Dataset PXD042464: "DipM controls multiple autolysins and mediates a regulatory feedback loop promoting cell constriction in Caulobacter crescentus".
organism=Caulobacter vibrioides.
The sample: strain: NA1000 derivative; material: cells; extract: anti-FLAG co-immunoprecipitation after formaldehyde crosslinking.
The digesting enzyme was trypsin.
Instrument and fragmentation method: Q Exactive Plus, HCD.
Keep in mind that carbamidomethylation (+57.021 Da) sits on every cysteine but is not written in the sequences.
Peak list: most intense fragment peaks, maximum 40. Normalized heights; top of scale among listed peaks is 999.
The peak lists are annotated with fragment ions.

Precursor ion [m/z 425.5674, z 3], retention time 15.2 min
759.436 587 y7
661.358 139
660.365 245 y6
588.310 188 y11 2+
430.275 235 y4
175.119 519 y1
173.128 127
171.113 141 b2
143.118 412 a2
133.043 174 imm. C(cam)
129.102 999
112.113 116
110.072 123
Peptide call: VAGCKVTEGVVR (prob. 99%)
Modifications: only the fixed ones
Precursor error: -0.7 ppm
Matched intensity: 62%
Protein match: Translation initiation factor IF-2 (infB, Q9AC25)
Observed mass: 1273.680 Da
Residues whose order the peaks leave open: G3-K5, T7-E8, G9-V11